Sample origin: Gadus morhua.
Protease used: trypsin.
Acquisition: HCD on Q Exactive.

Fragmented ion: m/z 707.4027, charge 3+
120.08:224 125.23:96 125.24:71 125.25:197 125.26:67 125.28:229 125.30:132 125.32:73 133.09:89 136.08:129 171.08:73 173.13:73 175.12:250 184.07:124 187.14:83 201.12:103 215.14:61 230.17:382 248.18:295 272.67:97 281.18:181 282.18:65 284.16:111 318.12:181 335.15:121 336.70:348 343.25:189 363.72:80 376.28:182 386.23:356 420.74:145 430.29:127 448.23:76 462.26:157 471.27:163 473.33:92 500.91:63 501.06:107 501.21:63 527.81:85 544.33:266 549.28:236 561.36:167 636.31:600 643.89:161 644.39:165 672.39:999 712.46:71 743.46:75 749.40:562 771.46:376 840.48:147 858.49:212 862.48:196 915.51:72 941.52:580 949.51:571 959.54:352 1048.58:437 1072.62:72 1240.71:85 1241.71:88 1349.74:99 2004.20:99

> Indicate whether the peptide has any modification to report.
Yes. Mods: a TMT 6/10/11-plex tag on the N-terminus and carbamidomethylation on C16.

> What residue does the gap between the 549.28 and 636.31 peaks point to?
For a gap of 87.03, the match is serine (S), with residue mass 87.03.

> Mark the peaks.
173.13  internal SL-CO
175.12  y1
187.14  internal TI-CO
201.12  internal SL
215.14  internal TI
230.17  cleaved tag
318.12  y2-NH3
335.15  y2
343.25  b1
430.29  b2
448.23  y3
544.33  b3
549.28  y4
636.31  y5
644.39  a4
672.39  b4
743.46  a5
749.40  y6
771.46  b5
840.48  b6-H2O
858.49  b6
862.48  y7
941.52  b7-H2O
949.51  y8
959.54  b7
1048.58  y9
1072.62  b8
1240.71  b10-H2O
1241.71  b10-H2O+i
1349.74  y12

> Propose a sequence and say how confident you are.
(+229.16)-LSNQVSTIVSLLSTLC(+57.02)R
Confidence: high
Could also be: none close

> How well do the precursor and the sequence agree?
Theory gives m/z 707.4031; the error is then -0.5 ppm.

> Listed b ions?
b1, b2, b3, b4, b5, b6, b7 and b8.

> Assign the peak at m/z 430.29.
m/z 430.29 is identified as b2, representing the first 2 residues (LS), charge 1+.

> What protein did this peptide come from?
E3 ubiquitin-protein ligase (HECTD1, A0A8C4Z552), residues 271 to 287.